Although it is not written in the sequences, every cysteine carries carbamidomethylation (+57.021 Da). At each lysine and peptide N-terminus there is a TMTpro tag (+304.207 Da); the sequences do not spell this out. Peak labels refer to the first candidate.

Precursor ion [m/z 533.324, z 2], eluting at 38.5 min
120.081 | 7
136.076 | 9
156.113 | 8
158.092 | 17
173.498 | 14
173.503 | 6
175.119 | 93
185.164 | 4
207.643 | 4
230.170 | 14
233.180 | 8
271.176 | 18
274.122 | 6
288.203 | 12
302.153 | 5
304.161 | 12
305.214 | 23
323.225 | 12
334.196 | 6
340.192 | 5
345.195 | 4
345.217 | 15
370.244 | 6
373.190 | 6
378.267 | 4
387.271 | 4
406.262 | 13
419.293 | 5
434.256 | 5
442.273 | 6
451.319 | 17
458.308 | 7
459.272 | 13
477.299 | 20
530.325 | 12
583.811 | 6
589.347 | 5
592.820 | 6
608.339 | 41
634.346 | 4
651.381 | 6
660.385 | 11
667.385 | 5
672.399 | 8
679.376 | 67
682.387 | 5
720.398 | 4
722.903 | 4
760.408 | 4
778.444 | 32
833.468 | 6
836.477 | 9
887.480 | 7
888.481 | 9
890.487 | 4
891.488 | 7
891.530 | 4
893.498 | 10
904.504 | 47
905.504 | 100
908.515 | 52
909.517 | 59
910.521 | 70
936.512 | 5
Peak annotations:
y(1)-NH3 158.092
y(1) 175.119
y(2)-NH3 271.176
internal AMA 274.122
y(2) 288.203
internal MAV 302.153
tag ion 305.214
y(3)-NH3 370.244
internal AMAV 373.190
a(1) 378.267
y(3) 387.271
b(1) 406.262
y(4) 458.308
b(2) 477.299
y(5) 589.347
b(3) 608.339
a(4) 651.381
y(6) 660.385
b(4) 679.376
b(5) 778.444
b(6) 891.530
Sequence: TAMAVLR
Chance of being right: 99%
Modified residues: only the fixed ones
Formula: C40[13C]7H85N11[15N]2O12S
Monoisotopic mass: 1064.6337 Da
From protein: Heme oxygenase 2 (Hmox2, P23711)
Species: Rattus norvegicus
Precursor neutral mass: 1064.633 Da
Order taken from the database: none

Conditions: Source organism: Rattus norvegicus. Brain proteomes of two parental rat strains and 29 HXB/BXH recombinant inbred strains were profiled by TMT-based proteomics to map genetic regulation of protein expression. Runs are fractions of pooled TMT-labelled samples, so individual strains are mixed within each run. Experimental condition: material: whole brain. Enzyme used for proteolysis: trypsin. The measurements used Orbitrap Fusion as the mass spectrometer and HCD for fragmentation.